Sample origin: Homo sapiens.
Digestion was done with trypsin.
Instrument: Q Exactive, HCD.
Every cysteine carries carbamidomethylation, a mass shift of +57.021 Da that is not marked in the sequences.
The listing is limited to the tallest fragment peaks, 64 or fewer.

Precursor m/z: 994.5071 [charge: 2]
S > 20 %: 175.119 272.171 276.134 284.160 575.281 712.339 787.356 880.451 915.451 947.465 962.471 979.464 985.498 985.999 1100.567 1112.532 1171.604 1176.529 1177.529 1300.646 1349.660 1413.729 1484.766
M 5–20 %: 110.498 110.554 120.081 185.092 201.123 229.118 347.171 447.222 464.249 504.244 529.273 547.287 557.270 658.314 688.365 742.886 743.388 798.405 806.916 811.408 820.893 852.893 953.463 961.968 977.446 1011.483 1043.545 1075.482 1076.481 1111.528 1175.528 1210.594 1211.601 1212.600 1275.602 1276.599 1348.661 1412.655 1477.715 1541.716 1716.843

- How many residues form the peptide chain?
  Number of residues: 17.

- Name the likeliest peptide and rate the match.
  - EVFQALEAGKKEEQEPR: firm, 99%

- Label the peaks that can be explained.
  120.081 immonium F; 175.119 y1; 201.123 a2; 229.118 b2; 272.171 y2; 276.134 internal-FQ; 347.171 internal-FQA; 504.244 b4; 529.273 y4; 547.287 a5; 557.270 b5-H2O; 575.281 b5; 658.314 y5; 688.365 b6; 742.886 y13++; 743.388 y13++ isotope; 787.356 y6; 798.405 y14-NH3++; 806.916 y14++; 880.451 y15++; 915.451 y7; 985.498 precursor-H2O++; 985.999 precursor-NH3++; 1043.545 y8; 1100.567 y9; 1171.604 y10; 1300.646 y11; 1413.729 y12; 1484.766 y13; 1716.843 b15

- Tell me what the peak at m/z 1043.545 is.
  mz=1043.545; ion=y8; description=the last 8 residues (KKEEQEPR), charge 1+

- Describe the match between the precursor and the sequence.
  Since the calculated m/z is 994.5078, the error works out to -0.7 ppm.